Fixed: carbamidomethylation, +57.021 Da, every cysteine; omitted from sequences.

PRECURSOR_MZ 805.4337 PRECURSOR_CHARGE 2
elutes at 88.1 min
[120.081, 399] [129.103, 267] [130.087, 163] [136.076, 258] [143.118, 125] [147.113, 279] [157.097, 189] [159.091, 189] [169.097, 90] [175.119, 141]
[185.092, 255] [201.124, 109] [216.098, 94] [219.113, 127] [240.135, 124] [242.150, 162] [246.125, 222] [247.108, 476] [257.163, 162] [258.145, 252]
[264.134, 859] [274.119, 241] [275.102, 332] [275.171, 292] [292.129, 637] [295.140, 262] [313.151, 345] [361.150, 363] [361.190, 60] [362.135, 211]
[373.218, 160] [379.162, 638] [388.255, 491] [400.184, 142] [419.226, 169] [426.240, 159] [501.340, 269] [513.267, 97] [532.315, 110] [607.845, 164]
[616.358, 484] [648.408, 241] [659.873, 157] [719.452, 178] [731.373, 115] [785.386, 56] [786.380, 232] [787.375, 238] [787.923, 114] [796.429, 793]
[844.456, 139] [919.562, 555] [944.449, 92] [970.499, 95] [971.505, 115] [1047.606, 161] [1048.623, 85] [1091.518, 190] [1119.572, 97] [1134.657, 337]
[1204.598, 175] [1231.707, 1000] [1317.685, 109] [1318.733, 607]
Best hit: QYSPSQISAFILQK (very high)
PTMs: none
Formula: C74H116N18O22
Calculated monoisotopic mass: 1608.8512 Da
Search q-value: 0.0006
Stretches of unproven order: Q1-Y2, S5-Q6, I7-S8
Peaks accounted for: {"y1": 147.113, "y2": 275.171, "y3": 388.255, "y4": 501.340, "y5": 648.408, "y6": 719.452, "y8": 919.562, "y10": 1134.657, "y11": 1231.707, "y11++": 616.358, "y12": 1318.733, "y12++": 659.873, "b2": 292.129, "b3": 379.162, "y1-H2O": 129.103, "y1-NH3": 130.087, "y2-H2O": 257.163, "y2-NH3": 258.145, "y11-NH3++": 607.845, "b2-H2O": 274.119, "b2-NH3": 275.102, "b3-H2O": 361.150, "b3-NH3": 362.135, "b7-H2O": 786.380, "b9-H2O": 944.449, "b10-H2O": 1091.518, "b11-H2O": 1204.598, "b12-H2O": 1317.685, "a2": 264.134, "parent-H2O++": 796.429, "SP-CO internal": 157.097, "SP internal": 185.092, "IS internal": 201.124, "SQ internal": 216.098, "AF internal": 219.113, "QI internal": 242.150, "PSQ-H2O internal": 295.140, "PSQ internal": 313.151, "SPSQ internal": 400.184, "ISAF internal": 419.226, "PSQIS internal": 513.267, "Imm-F": 120.081, "Imm-Y": 136.076}

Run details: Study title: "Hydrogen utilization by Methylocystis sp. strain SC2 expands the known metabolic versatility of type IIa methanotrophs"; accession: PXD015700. Species: Methylocystis hydrogenophila. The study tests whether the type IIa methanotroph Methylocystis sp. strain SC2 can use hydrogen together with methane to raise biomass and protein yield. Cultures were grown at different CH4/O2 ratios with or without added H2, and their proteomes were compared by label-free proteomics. Digestion enzyme: trypsin. Analysis was carried out on Q Exactive.